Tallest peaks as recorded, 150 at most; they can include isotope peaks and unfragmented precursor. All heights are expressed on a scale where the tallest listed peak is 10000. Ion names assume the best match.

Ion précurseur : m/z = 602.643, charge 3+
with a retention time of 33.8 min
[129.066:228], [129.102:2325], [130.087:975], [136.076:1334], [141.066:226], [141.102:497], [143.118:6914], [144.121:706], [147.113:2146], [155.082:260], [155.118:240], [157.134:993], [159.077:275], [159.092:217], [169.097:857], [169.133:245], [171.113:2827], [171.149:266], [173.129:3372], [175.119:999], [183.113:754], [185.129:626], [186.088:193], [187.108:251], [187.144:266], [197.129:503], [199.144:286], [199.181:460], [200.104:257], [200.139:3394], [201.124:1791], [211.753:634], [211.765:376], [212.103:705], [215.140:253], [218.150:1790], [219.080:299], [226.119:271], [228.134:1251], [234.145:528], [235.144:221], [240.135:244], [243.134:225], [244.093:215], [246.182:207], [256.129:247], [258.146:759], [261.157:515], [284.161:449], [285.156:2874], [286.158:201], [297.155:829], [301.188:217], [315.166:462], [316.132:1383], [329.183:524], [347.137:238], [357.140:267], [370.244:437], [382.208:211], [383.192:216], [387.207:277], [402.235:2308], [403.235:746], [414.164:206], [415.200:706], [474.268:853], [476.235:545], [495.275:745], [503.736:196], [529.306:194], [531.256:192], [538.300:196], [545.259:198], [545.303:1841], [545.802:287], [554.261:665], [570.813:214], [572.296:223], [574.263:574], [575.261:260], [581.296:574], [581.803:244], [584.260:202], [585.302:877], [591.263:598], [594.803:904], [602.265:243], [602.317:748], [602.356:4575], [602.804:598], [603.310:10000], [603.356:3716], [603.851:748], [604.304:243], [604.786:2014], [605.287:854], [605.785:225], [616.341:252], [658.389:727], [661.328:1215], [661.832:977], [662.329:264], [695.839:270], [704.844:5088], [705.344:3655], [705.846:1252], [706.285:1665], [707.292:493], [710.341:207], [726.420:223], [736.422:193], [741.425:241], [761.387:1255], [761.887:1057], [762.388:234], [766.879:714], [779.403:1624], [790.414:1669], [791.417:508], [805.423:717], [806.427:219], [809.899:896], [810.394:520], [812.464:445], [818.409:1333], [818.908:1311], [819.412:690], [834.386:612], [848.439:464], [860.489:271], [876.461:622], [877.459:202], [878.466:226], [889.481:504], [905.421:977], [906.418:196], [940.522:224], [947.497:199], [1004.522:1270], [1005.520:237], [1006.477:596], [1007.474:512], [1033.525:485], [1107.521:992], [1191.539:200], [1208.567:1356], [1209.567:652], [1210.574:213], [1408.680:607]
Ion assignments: 129.10 [y1-H2O+] | 130.09 [y1-NH3+] | 143.12 [a2+] | 144.12 [a2+ 13C] | 147.11 [y1+] | 171.11 [b2+] | 187.14 [internal IT-CO] | 197.13 [internal IT-H2O] | 200.14 [y2-H2O+] | 201.12 [y2-NH3+] | 215.14 [internal IT] | 218.15 [y2+] | 228.13 [internal LN] | 285.16 [b3+] | 286.16 [b3+ 13C] | 297.16 [internal NIS-H2O] | 301.19 [internal TAK] | 315.17 [internal NIS] | 329.18 [y3-H2O+] | 402.24 [internal TTAK] | 403.24 [internal TTAK 13C] | 476.24 [y4+] | 503.74 [y9++] | 545.26 [y10-H2O++] | 554.26 [y10++] | 591.26 [y5+] | 604.79 [y11++] | 605.29 [y11++ 13C] | 605.79 [y11++ 13C2] | 661.33 [y12++] | 661.83 [y12++ 13C] | 662.33 [y12++ 13C2] | 695.84 [y13-H2O++] | 704.84 [y13++] | 705.34 [y13++ 13C] | 705.85 [y13++ 13C2] | 706.29 [y6+] | 707.29 [y6+ 13C] | 761.39 [y14++] | 761.89 [y14++ 13C] | 762.39 [y14++ 13C2] | 809.90 [y15-NH3++] | 810.39 [y15-NH3++ 13C] | 818.41 [y15++] | 818.91 [y15++ 13C] | 819.41 [y15++ 13C2] | 834.39 [y7+] | 905.42 [y8+] | 906.42 [y8+ 13C] | 1006.48 [y9+] | 1007.47 [y9+ 13C] | 1107.52 [y10+] | 1191.54 [y11-NH3+] | 1208.57 [y11+] | 1209.57 [y11+ 13C] | 1210.57 [y11+ 13C2] | 1408.68 [y13+]
Assignment: GLNISITTTAKN(deam)DEEAK, 0.99
Modified residues: deamidation on N12
Molecular formula: C75H128N20O31
Calculated monoisotopic mass: 1804.9054 Da
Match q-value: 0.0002
Taxon: Cupriavidus necator
Precursor neutral mass: 1804.907 Da
Residues whose order the peaks leave open: G1-L2

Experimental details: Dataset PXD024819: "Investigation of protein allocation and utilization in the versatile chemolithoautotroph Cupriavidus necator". Organism(s): Cupriavidus necator H16. Recorded for this sample: strain: H16 (DSM 428); genome: GCA_000009285.2; material: whole cells; setting: chemostat steady state; medium: minimal medium, ammonium limitation (fructose carbon source); dilution rate: 0.20 per hour. Digestion protease: trypsin. MS2 spectra: HCD, acquired on Q Exactive HF.